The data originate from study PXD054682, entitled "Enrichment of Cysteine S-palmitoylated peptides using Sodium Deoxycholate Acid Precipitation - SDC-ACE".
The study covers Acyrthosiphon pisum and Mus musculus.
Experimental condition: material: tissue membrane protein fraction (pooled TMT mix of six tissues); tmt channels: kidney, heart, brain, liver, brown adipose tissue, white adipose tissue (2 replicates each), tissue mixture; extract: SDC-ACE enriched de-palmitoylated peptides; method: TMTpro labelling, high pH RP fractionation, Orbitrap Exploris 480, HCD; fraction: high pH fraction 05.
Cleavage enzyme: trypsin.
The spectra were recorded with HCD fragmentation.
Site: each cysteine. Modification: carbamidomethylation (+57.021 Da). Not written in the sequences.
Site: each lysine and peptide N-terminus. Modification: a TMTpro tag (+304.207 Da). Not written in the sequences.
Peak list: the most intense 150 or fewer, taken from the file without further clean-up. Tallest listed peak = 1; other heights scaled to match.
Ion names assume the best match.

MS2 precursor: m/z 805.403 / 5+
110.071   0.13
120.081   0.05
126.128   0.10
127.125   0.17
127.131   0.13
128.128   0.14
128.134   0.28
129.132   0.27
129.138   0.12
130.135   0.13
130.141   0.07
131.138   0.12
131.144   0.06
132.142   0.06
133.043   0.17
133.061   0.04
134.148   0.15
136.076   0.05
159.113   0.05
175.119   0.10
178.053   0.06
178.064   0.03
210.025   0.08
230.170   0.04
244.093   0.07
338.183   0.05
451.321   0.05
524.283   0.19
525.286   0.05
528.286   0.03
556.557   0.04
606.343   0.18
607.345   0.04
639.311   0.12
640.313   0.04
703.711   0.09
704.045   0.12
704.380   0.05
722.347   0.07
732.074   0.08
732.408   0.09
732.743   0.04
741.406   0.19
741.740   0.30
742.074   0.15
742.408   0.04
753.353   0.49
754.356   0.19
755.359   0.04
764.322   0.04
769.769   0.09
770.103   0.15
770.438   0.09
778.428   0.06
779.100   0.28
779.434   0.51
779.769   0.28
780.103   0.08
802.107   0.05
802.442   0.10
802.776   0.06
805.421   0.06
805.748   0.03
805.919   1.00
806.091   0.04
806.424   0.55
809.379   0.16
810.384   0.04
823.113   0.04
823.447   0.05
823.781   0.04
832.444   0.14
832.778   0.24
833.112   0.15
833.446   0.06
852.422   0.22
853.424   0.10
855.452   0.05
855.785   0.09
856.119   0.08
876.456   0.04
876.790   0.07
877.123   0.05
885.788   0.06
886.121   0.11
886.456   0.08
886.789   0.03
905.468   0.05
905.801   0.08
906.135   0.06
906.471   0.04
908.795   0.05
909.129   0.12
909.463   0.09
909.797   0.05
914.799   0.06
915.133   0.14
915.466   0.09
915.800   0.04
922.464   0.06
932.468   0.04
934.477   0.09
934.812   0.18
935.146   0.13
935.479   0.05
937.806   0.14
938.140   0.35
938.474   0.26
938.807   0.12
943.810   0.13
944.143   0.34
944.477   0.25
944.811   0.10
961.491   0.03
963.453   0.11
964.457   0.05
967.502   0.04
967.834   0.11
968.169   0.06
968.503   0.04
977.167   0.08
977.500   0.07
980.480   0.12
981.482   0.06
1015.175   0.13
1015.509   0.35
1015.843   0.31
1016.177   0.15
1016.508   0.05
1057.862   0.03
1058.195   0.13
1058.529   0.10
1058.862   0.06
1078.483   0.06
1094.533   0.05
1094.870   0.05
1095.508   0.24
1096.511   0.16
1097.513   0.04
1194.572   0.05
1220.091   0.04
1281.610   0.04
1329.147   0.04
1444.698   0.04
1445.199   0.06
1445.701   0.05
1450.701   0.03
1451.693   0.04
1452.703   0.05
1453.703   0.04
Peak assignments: 175.119: y(1), 338.183: y(2), 524.283: y(4), 639.311: y(5), 753.353: y(6), 852.422: y(7), 980.480: y(8), 1095.508: y(9), 1194.572: y(10), 1281.610: y(11), 606.343: b(3), 703.711: b(16)(3+), 741.406: b(17)(3+), 779.100: b(18)(3+), 832.444: b(19)(3+), 885.788: b(20)(3+), 914.799: b(21)(3+), 943.810: b(22)(3+), 1015.175: b(24)(3+), 1057.862: b(25)(3+), 963.453: y(8)-NH3, 1078.483: y(9)-NH3, 244.093: int(DQ), 110.071: immonium H, 120.081: immonium F, 133.043: immonium C(cam), 136.076: immonium Y, 126.128: reporter, 127.125: reporter, 127.131: reporter, 128.128: reporter, 128.134: reporter, 129.132: reporter, 129.138: reporter, 130.135: reporter, 130.141: reporter, 131.138: reporter, 131.144: reporter, 132.142: reporter, 134.148: reporter, 525.286: y(4) isotope, 607.345: b(3) isotope, 640.313: y(5) isotope, 704.045: b(16)(3+) isotope, 704.380: b(16)(3+) 2nd isotope, 741.740: b(17)(3+) isotope, 742.074: b(17)(3+) 2nd isotope, 742.408: b(17)(3+) 3rd isotope, 754.356: y(6) isotope, 755.359: y(6) 2nd isotope, 779.434: b(18)(3+) isotope, 779.769: b(18)(3+) 2nd isotope, 780.103: b(18)(3+) 3rd isotope, 832.778: b(19)(3+) isotope, 833.112: b(19)(3+) 2nd isotope, 833.446: b(19)(3+) 3rd isotope, 853.424: y(7) isotope, 886.121: b(20)(3+) isotope, 886.456: b(20)(3+) 2nd isotope, 886.789: b(20)(3+) 3rd isotope, 915.133: b(21)(3+) isotope, 915.466: b(21)(3+) 2nd isotope, 915.800: b(21)(3+) 3rd isotope, 944.143: b(22)(3+) isotope, 944.477: b(22)(3+) 2nd isotope, 944.811: b(22)(3+) 3rd isotope, 964.457: y(8)-NH3 isotope, 981.482: y(8) isotope, 1015.509: b(24)(3+) isotope, 1015.843: b(24)(3+) 2nd isotope, 1016.177: b(24)(3+) 3rd isotope, 1096.511: y(9) isotope, 1097.513: y(9) 2nd isotope
Candidates:
1. SVDHLERPTSFPRPGQLICCSSVDQVNDSVYR (99%)
Chemical formula: C165[13C]7H273N49[15N]2O56S2
Theoretical neutral mass: 4021.9699 Da
Share of listed intensity explained: 59%
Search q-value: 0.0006
Protein: Family with sequence similarity 171, member A1 (Fam171a1, A2ATK9)
Location: 544-575
Measured neutral mass: 4021.979 Da
Residues the ladder does not order: S1-D3, H4-Q16, S29-V30